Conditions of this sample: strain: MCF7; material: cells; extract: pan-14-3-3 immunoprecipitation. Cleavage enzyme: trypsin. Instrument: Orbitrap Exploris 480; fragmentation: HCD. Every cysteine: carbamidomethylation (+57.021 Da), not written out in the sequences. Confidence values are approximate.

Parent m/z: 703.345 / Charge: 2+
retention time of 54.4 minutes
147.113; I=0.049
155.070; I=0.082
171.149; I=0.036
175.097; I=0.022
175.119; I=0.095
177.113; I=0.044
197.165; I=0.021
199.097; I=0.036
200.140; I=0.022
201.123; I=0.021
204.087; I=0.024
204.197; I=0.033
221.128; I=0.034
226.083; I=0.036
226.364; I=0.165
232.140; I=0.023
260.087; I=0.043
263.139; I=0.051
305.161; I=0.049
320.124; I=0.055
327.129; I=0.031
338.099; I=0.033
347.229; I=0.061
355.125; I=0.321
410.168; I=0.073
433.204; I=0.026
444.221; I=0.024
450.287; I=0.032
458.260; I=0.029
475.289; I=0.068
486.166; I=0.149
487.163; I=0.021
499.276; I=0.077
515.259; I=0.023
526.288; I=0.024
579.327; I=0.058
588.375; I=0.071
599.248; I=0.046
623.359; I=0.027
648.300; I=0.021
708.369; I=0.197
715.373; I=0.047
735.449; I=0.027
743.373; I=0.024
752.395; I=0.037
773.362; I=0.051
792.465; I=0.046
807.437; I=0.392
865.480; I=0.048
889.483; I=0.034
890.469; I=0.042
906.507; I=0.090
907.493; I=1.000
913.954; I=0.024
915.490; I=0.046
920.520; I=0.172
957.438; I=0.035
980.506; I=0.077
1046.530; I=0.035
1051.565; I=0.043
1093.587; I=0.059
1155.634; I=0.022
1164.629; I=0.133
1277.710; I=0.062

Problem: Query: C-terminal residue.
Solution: Arginine, symbol R.

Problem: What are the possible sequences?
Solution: [-17.0265]-QNEMIVEEFKR (confidence 99%)

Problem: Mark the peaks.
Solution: [(175.119, "y1"), (226.083, "b2"), (327.129, "a3"), (338.099, "b3-NH3"), (355.125, "b3"), (450.287, "y3"), (486.166, "b4"), (526.288, "y8^2+"), (579.327, "y4"), (599.248, "b5"), (708.369, "y5"), (807.437, "y6"), (920.520, "y7"), (1051.565, "y8")]

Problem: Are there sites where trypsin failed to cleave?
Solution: After K10; 1 in total.

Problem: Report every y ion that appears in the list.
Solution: y1, y3, y4, y5, y6, y7 and y8.